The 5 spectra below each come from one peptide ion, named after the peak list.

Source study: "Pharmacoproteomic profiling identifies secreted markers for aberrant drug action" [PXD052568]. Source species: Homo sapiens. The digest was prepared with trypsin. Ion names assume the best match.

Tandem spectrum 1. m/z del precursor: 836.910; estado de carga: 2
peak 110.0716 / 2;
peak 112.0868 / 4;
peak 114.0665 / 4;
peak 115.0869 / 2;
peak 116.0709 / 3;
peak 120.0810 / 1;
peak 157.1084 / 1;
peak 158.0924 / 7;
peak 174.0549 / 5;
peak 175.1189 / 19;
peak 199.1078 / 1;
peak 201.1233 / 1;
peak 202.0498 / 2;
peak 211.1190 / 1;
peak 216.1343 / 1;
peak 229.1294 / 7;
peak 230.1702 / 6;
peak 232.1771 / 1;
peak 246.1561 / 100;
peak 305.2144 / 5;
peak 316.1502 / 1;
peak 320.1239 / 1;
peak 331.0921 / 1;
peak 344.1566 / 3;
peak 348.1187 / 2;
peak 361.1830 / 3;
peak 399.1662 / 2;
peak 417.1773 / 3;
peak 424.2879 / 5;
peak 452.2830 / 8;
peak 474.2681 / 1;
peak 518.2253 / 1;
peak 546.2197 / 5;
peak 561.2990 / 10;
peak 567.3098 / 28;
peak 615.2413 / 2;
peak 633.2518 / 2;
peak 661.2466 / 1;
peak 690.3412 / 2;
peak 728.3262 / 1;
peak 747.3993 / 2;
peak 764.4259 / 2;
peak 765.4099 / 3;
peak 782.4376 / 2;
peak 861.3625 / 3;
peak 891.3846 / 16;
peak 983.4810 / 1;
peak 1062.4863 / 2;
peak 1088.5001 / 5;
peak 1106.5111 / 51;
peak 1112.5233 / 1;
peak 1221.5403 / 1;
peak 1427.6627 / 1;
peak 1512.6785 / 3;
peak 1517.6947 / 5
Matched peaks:
- 175.1189: y(1)
- 246.1561: y(2)
- 361.1830: y(3)
- 474.2681: y(4)
- 561.2990: y(5)
- 690.3412: y(6)
- 1106.5111: y(9)
- 1221.5403: y(10)
- 452.2830: b(1)
- 567.3098: b(2)
- 765.4099: b(4)
- 983.4810: b(5)
- 1112.5233: b(6)
- 1427.6627: b(9)
- 157.1084: y(1)-H2O
- 158.0924: y(1)-NH3
- 229.1294: y(2)-NH3
- 344.1566: y(3)-NH3
- 891.3846: y(7)-NH3
- 1088.5001: y(9)-H2O
- 747.3993: b(4)-H2O
- 424.2879: a(1)
- 199.1078: int PT
- 201.1233: int SL
- 316.1502: int SLD
- 320.1239: int TW[+31.9898]
- 348.1187: int W[+31.9898]E
- 399.1662: int PTW[+31.9898]-H2O
- 417.1773: int PTW[+31.9898]
- 546.2197: int PTW[+31.9898]E
- 633.2518: int PTW[+31.9898]ES
- 112.0868: imm. R-NH3
- 120.0810: imm. F
- 305.2144: tag ion
Putative peptide: [+304.2071]-FDPTW[+31.9898]ESLDAR
Probability: 0.90
Other possibilities: none
Precursor neutral mass: 1671.805 Da

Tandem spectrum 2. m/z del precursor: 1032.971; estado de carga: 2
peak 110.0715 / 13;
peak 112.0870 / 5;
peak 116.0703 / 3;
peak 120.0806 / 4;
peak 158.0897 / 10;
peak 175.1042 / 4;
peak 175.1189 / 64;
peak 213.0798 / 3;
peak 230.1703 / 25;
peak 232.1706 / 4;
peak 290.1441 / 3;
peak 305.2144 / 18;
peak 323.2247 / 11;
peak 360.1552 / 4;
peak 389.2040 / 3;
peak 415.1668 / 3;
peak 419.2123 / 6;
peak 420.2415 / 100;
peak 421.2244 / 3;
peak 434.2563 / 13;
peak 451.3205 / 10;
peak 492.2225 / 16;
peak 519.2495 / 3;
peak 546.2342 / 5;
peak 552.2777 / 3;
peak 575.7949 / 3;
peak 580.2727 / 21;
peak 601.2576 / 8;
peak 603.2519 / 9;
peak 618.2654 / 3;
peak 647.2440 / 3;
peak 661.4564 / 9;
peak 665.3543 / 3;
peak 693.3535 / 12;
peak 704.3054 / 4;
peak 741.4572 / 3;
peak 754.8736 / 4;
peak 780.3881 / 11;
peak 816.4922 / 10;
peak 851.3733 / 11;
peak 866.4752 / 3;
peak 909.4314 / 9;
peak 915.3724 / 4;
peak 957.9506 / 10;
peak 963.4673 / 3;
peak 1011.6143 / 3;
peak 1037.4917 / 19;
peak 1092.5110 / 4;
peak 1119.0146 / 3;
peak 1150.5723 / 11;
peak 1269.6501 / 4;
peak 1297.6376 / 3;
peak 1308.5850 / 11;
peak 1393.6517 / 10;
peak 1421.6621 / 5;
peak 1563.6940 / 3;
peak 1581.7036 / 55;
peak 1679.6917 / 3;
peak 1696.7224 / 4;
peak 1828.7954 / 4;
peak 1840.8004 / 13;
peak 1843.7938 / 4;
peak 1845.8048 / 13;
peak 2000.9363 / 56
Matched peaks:
- 175.1189: y(1)
- 290.1441: y(2)
- 492.2225: y(4)
- 915.3724: y(7)
- 420.2415: b(1)
- 580.2727: b(2)
- 693.3535: b(3)
- 780.3881: b(4)
- 909.4314: b(5)
- 1037.4917: b(6)
- 1150.5723: b(7)
- 1297.6376: b(8)
- 158.0897: y(1)-NH3
- 603.2519: y(5)-H2O
- 704.3054: y(6)-CH4SO
- 851.3733: y(7)-CH4SO
- 1092.5110: y(9)-CH4SO
- 1308.5850: y(11)-CH4SO
- 1581.7036: y(13)-CH4SO
- 552.2777: a(2)
- 665.3543: a(3)
- 1269.6501: a(8)
- 112.0870: imm. R-NH3
- 120.0806: imm. F
- 305.2144: tag ion
Putative peptide: [+304.2071]-N[+0.9840]C[+57.0215]ISEQLFM[+15.9949]EMADR
Probability: 0.98
Other possibilities: none
Precursor neutral mass: 2063.927 Da

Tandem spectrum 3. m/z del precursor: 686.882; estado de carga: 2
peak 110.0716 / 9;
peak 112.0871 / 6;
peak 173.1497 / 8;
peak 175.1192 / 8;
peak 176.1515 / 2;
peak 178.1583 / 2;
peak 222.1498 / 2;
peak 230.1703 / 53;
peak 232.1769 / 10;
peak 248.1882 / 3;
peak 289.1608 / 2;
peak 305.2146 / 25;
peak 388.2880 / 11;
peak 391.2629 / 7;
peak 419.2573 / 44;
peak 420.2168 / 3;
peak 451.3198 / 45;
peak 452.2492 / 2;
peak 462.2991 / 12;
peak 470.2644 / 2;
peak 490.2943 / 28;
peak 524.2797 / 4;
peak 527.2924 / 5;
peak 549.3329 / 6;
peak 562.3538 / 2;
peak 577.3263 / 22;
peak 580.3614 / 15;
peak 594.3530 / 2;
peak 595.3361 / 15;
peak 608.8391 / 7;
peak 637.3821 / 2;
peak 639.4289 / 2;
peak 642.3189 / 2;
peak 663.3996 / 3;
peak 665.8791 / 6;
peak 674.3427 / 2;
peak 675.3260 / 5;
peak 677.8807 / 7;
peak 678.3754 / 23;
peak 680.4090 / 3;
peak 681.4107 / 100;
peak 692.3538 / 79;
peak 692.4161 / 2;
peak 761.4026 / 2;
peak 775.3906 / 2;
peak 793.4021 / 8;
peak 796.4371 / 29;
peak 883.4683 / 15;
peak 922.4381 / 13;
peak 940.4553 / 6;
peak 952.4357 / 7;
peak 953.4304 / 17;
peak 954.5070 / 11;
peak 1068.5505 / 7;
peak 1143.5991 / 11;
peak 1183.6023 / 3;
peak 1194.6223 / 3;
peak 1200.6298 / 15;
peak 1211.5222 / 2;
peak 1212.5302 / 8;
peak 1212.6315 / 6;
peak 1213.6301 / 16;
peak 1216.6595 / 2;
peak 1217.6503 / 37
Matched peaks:
- 451.3198: y(1)
- 580.3614: y(2)
- 681.4107: y(3)
- 796.4371: y(4)
- 883.4683: y(5)
- 954.5070: y(6)
- 419.2573: b(1)
- 490.2943: b(2)
- 577.3263: b(3)
- 692.3538: b(4)
- 793.4021: b(5)
- 922.4381: b(6)
- 562.3538: y(2)-H2O
- 663.3996: y(3)-H2O
- 674.3427: b(4)-H2O
- 675.3260: b(4)-NH3
- 775.3906: b(5)-H2O
- 391.2629: a(1)
- 462.2991: a(2)
- 549.3329: a(3)
- 677.8807: p-H2O++
- 305.2146: tag ion
Putative peptide: [+304.2071]-NASN[+0.9840]TEK[+304.2071]
Probability: 0.99
Other possibilities: none
Precursor neutral mass: 1371.749 Da

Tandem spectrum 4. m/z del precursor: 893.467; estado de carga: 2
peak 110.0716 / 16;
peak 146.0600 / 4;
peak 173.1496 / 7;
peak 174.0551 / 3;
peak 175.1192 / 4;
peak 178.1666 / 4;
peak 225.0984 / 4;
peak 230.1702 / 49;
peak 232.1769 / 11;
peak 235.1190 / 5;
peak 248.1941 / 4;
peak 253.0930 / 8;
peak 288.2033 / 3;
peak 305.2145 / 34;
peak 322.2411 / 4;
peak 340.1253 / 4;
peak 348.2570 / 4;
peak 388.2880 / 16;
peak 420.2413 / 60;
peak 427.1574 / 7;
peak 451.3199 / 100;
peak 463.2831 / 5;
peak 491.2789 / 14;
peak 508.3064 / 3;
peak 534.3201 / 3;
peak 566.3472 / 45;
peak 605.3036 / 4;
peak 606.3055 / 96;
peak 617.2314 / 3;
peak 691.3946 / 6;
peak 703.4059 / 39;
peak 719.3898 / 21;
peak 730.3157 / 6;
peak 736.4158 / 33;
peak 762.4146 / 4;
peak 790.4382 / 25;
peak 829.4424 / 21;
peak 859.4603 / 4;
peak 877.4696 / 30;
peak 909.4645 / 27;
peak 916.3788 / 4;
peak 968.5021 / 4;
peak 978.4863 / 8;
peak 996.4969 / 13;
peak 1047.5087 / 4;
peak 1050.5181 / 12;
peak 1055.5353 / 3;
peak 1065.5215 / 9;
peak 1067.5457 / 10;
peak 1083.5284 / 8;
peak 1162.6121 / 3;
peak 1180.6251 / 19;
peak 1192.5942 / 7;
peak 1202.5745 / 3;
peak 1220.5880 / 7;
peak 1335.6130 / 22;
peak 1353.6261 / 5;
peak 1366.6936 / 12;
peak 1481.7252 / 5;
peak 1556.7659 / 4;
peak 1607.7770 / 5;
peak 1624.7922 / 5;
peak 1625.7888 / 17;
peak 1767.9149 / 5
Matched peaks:
- 451.3199: y(1)
- 566.3472: y(2)
- 703.4059: y(3)
- 790.4382: y(4)
- 877.4696: y(5)
- 1067.5457: y(6)
- 1180.6251: y(7)
- 1366.6936: y(9)
- 420.2413: b(1)
- 491.2789: b(2)
- 606.3055: b(3)
- 719.3898: b(4)
- 909.4645: b(5)
- 996.4969: b(6)
- 1083.5284: b(7)
- 1220.5880: b(8)
- 1335.6130: b(9)
- 859.4603: y(5)-H2O
- 1050.5181: y(6)-NH3
- 1162.6121: y(7)-H2O
- 978.4863: b(6)-H2O
- 1065.5215: b(7)-H2O
- 1202.5745: b(8)-H2O
- 463.2831: a(2)
- 691.3946: a(4)
- 968.5021: a(6)
- 1055.5353: a(7)
- 1192.5942: a(8)
- 225.0984: int SH
- 253.0930: int HD
- 340.1253: int SHD
- 427.1574: int SSHD
- 110.0716: imm. H
- 305.2145: tag ion
Putative peptide: [+304.2071]-DADLW[+3.9949]SSHDK[+304.2071]
Probability: 0.90
Other possibilities: none
Precursor neutral mass: 1784.919 Da

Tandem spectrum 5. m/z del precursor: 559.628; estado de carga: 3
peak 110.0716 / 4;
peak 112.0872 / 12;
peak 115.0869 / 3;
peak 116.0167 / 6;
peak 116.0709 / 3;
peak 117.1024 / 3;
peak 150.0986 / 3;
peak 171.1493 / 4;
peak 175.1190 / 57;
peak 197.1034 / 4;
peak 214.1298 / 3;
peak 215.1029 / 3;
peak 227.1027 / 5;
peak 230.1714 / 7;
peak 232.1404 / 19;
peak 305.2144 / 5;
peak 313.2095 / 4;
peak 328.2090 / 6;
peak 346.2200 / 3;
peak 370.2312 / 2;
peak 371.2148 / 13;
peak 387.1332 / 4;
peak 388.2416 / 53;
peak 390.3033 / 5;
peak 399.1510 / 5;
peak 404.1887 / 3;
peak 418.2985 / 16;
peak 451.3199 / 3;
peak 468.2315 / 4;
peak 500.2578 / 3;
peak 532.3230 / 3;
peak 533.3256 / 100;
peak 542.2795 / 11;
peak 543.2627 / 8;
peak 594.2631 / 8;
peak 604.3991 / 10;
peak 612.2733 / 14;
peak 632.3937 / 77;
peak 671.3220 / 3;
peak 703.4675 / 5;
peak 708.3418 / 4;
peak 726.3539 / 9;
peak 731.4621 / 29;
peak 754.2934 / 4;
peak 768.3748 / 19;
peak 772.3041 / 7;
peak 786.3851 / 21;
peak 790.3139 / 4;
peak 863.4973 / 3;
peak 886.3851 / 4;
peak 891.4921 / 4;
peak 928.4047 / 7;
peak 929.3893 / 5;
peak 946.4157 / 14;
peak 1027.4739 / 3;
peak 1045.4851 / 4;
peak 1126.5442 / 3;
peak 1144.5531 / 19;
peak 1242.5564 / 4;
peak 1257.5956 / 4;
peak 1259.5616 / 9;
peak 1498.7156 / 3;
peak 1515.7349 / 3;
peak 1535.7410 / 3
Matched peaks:
- 175.1190: y(1)
- 388.2416: y(3)
- 786.3851: y(7)
- 946.4157: y(8)
- 1045.4851: y(9)
- 1144.5531: y(10)
- 418.2985: b(1)
- 533.3256: b(2)
- 632.3937: b(3)
- 731.4621: b(4)
- 891.4921: b(5)
- 313.2095: y(2)-H2O
- 370.2312: y(3)-H2O
- 371.2148: y(3)-NH3
- 542.2795: y(5)-H2O
- 543.2627: y(5)-NH3
- 671.3220: y(6)-H2O
- 768.3748: y(7)-H2O
- 928.4047: y(8)-H2O
- 929.3893: y(8)-NH3
- 1027.4739: y(9)-H2O
- 1126.5442: y(10)-H2O
- 1242.5564: y(11)-NH3
- 390.3033: a(1)
- 604.3991: a(3)
- 703.4675: a(4)
- 863.4973: a(5)
- 214.1298: int GR
- 215.1029: int DV
- 227.1027: int PE
- 387.1332: int C[+57.0215]PE
- 399.1510: int PEGD
- 612.2733: int PEGDGR
- 112.0872: imm. R-NH3
- 305.2144: tag ion
Putative peptide: [+304.2071]-IDVVC[+57.0215]PEGDGRR
Probability: 0.99
Other possibilities: none
Precursor neutral mass: 1675.862 Da